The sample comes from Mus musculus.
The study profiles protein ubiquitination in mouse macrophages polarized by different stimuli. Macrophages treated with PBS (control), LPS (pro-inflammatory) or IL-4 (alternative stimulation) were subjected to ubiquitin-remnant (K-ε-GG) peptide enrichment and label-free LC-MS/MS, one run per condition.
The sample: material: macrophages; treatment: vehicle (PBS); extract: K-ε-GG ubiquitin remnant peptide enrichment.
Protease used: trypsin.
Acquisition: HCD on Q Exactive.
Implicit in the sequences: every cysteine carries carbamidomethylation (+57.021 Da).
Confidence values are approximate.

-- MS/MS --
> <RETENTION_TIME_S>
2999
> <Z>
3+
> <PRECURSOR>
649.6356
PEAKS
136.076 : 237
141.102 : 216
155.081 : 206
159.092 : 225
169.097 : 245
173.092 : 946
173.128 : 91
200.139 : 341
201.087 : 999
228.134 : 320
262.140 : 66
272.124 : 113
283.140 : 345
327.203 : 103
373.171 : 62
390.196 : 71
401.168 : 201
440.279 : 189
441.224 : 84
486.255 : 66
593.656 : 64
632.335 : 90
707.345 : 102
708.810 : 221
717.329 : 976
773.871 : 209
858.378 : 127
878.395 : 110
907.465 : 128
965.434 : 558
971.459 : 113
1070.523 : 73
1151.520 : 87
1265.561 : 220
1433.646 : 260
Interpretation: AEAEIPANWSDMK(+114.04)QDK - 99%
Modifications: a diglycine remnant of ubiquitin on K13 | Chemical formula: C82H127N23O30S | Calculated monoisotopic mass: 1945.8840 Da | Error: +0.5 ppm | Share of listed intensity explained: 73% | Bonds covered: 11 of 15 | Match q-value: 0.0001 | Measured neutral mass: 1945.885 Da
Identified fragments: {"b2": 201.087, "y11^2": 717.329, "a2": 173.092, "y7": 965.434, "int PAN": 283.140, "y11": 1433.646, "int PA": 169.097, "Imm-W": 159.092, "y11-NH3^2": 708.810, "y9": 1265.561, "int PA-CO": 141.102, "y12^2": 773.871, "b4": 401.168, "b3": 272.124, "y6": 878.395, "y4": 632.335, "y8": 1151.520, "y3": 390.196, "y2": 262.140, "y3-NH3": 373.171}